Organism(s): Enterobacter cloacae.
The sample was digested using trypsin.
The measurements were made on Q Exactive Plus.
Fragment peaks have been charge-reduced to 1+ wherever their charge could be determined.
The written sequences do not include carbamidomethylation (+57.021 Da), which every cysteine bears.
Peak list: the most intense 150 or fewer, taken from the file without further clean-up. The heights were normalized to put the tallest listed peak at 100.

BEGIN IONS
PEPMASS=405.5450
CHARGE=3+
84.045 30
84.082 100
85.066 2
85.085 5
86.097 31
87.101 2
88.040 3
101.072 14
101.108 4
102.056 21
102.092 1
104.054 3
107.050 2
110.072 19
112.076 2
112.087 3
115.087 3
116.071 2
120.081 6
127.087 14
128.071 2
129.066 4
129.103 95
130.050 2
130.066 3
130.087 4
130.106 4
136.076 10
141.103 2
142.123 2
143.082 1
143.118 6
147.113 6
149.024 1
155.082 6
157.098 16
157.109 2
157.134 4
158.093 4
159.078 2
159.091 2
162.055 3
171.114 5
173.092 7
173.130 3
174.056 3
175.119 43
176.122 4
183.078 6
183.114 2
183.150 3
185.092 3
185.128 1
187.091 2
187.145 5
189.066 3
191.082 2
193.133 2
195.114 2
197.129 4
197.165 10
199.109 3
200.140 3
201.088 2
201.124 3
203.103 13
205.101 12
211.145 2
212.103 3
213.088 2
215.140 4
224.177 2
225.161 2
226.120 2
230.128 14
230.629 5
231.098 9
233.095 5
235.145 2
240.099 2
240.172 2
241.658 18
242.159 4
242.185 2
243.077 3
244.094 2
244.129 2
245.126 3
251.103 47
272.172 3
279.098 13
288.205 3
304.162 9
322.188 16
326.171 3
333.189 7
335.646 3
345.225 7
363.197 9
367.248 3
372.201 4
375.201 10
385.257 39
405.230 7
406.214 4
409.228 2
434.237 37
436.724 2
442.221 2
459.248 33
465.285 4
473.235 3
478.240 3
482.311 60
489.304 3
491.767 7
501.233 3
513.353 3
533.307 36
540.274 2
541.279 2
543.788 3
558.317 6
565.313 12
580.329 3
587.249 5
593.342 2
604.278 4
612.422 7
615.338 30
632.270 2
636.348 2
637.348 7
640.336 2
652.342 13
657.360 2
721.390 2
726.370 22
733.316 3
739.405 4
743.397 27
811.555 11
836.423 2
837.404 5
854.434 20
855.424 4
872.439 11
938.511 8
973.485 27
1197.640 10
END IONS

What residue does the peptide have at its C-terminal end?
R = arginine.

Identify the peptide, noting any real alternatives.
TMKDQEPPIR
Confidence: confident

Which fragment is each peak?
m/z 84.082: imm. K-NH3
m/z 482.311: y4
m/z 175.119: y1
m/z 385.257: y3
m/z 86.097: imm. L/I
m/z 84.045: imm. E-H2O
m/z 102.056: imm. E
m/z 854.434: y7
m/z 241.658: y4++
m/z 101.072: imm. Q
m/z 205.101: a2
m/z 491.767: y8++
m/z 587.249: b5-NH3
m/z 85.085: imm. K-NH3 13C
m/z 837.404: y7-NH3
m/z 233.095: b2
m/z 101.108: imm. K
m/z 739.405: y6
m/z 604.278: b5
m/z 242.159: y4++ 13C
m/z 158.093: y1-NH3
m/z 176.122: y1 13C
m/z 465.285: y4-NH3
m/z 104.054: imm. M
m/z 288.205: y2
m/z 112.087: imm. R-NH3
m/z 88.040: imm. D
m/z 501.233: internal KDQE
m/z 733.316: b6
m/z 367.248: y3-H2O
m/z 721.390: y6-H2O
m/z 593.342: y5-H2O
m/z 193.133: y3++
m/z 836.423: y7-H2O
m/z 157.109: y1-H2O
m/z 87.101: imm. L/I 13C

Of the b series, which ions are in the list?
b2, b5 and b6.

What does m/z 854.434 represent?
The signal at m/z 854.434 corresponds to y7, namely the last 7 residues (DQEPPIR), charge 1+.